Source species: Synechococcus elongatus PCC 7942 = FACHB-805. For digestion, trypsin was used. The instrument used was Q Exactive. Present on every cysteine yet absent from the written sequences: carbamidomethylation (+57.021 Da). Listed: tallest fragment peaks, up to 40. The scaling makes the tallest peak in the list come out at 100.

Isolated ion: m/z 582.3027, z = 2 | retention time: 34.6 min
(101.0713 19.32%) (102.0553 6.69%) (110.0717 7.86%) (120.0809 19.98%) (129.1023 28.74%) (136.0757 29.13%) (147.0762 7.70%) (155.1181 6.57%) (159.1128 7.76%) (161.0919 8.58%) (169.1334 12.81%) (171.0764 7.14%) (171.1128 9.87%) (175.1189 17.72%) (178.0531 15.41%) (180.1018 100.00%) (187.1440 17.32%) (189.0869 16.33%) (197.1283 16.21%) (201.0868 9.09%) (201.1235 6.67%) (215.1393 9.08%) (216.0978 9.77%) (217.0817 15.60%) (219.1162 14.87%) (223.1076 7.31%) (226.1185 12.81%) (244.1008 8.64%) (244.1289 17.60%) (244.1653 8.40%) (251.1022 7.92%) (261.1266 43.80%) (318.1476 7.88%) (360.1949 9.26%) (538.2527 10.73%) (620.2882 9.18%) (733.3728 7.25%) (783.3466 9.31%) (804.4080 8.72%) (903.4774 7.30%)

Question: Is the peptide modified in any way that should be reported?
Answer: Yes, this peptide carries oxidation on M2.

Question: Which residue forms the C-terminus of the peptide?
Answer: That is alanine (A).

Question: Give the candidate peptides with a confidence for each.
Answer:
- IM(+15.99)VAIDKSEAA: high, 99%

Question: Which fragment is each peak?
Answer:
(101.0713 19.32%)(none) (102.0553 6.69%)(immonium E) (110.0717 7.86%)(none) (120.0809 19.98%)(none) (129.1023 28.74%)(none) (136.0757 29.13%)(none) (147.0762 7.70%)(none) (155.1181 6.57%)(none) (159.1128 7.76%)(none) (161.0919 8.58%)(y_2) (169.1334 12.81%)(none) (171.0764 7.14%)(none) (171.1128 9.87%)(none) (175.1189 17.72%)(none) (178.0531 15.41%)(none) (180.1018 100.00%)(none) (187.1440 17.32%)(none) (189.0869 16.33%)(none) (197.1283 16.21%)(b_2-64) (201.0868 9.09%)(none) (201.1235 6.67%)(none) (215.1393 9.08%)(none) (216.0978 9.77%)(none) (217.0817 15.60%)(none) (219.1162 14.87%)(none) (223.1076 7.31%)(none) (226.1185 12.81%)(none) (244.1008 8.64%)(none) (244.1289 17.60%)(y_5-18^2) (244.1653 8.40%)(none) (251.1022 7.92%)(none) (261.1266 43.80%)(b_2) (318.1476 7.88%)(none) (360.1949 9.26%)(b_3) (538.2527 10.73%)(none) (620.2882 9.18%)(y_6) (733.3728 7.25%)(y_7) (783.3466 9.31%)(none) (804.4080 8.72%)(y_8) (903.4774 7.30%)(y_9)